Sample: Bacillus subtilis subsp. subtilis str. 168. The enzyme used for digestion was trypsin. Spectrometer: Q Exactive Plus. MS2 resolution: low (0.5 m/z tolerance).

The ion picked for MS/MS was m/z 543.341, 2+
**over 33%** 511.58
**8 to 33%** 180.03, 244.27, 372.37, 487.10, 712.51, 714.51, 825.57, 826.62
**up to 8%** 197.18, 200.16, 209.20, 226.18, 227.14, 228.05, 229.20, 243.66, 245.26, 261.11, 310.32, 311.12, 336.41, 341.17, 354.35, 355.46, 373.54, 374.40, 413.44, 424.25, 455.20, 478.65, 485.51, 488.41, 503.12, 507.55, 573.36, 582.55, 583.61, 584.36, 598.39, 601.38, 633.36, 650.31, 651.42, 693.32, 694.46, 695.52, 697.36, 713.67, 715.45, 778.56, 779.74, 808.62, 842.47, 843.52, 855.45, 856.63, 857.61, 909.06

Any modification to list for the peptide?
Yes. Mods: oxidation on M2.

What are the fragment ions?
244.27 is y2 +PK, 372.37 is y3 +K, 485.51 is y4 +L, 598.39 is y5 +L, 712.51 is y6 +N, 825.57 is y7 +I, 487.10 is y8++ +M(ox), 261.11 is b2 +LM(ox), 488.41 is b4 +IN, 601.38 is b5 +L, 714.51 is b6 +L, 842.47 is b7 +K, 226.18 is y2-H2O, 694.46 is y6-H2O, 695.52 is y6-NH3, 808.62 is y7-NH3, 584.36 is b5-NH3, 697.36 is b6-NH3, 573.36 is a5, 373.54 is y3 iso1, 713.67 is y6 iso1, 715.45 is b6 iso1, 826.62 is y7 iso1, 843.52 is b7 iso1

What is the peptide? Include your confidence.
LM(ox)INLLKPK
Certainty: almost certain, 99%